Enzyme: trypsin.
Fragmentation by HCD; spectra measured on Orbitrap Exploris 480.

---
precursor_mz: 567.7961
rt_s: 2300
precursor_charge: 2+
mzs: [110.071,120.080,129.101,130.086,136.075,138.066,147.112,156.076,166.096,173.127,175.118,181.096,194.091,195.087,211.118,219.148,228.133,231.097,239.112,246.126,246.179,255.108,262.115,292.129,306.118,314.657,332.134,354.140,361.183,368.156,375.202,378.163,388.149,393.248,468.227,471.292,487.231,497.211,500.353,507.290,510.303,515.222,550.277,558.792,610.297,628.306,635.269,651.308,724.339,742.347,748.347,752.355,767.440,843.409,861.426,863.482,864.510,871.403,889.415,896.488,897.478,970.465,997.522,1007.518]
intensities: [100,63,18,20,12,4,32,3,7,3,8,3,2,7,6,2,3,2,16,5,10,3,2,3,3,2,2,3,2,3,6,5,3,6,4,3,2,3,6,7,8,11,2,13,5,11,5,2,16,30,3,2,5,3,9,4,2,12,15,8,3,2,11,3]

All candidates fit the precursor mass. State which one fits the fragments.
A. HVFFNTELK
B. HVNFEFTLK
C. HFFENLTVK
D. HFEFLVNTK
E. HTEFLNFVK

Answer: E, HTEFLNFVK. Matches among the b and y ions: 2 for A, 2 for B, 4 for C, 2 for D and 14 for E.

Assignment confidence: near certain, 99%
Matched peaks: 147.11 (y1+ +K), 246.18 (y2+ +V), 393.25 (y3+ +F), 507.29 (y4+ +N), 767.44 (y6+ +FL), 896.49 (y7+ +E), 997.52 (y8+ +T), 239.11 (b2+ +HT), 368.16 (b3+ +E), 515.22 (b4+ +F), 628.31 (b5+ +L), 314.66 (b5++), 742.35 (b6+ +N), 889.42 (b7+ +F), 129.10 (y1-H2O+), 130.09 (y1-NH3+), 497.21 (b4-H2O+), 610.30 (b5-H2O+), 724.34 (b6-H2O+), 871.40 (b7-H2O+), 970.47 (b8-H2O+), 211.12 (a2+), 861.43 (a7+), 558.79 (precursor-H2O++), 228.13 (int LN), 231.10 (int TE), 262.12 (int NF), 361.18 (int NFV), 375.20 (int FLN), 378.16 (int TEF), 110.07 (H immonium), 120.08 (F immonium)